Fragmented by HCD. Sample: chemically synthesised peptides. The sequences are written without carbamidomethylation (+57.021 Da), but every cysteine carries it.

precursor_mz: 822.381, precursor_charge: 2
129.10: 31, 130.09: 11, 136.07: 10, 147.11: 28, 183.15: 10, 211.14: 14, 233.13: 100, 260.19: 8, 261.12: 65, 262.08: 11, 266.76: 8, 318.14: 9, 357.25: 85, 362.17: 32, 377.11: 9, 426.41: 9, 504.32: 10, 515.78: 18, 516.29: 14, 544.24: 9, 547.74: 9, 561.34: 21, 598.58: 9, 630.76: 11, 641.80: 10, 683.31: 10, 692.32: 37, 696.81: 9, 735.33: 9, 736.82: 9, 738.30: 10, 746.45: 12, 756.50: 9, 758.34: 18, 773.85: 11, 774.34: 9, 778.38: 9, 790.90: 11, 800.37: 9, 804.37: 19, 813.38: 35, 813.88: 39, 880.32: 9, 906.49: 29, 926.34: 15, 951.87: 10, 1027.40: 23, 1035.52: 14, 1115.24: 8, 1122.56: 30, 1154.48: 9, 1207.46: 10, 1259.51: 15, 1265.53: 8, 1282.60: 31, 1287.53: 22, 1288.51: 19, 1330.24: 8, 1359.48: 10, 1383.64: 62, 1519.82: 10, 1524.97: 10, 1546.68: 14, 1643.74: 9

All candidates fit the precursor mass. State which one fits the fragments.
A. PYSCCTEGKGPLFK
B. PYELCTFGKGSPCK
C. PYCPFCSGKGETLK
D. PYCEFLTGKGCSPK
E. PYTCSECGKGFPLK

Which one? E, PYTCSECGKGFPLK.

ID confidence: high
Ion assignments: 233.13: a2, 357.25: y3, 261.12: b2, 1383.64: y12, 813.88: p-17(2+), 692.32: y12(2+), 813.38: p-18(2+), 362.17: b3, 129.10: y1-18, 1282.60: y11, 1122.56: y10, 906.49: y8, 147.11: y1, 1287.53: b11, 561.34: y5, 1259.51: a11, 1035.52: y9, 211.14: internal-PL, 1546.68: y13, 746.45: y7, 262.08: internal-TC, 130.09: y1-17, 773.85: y13(2+), 136.07: imm(Y), 504.32: y4, 683.31: y12-18(2+), 183.15: internal-PL-28, 641.80: y11(2+), 260.19: y2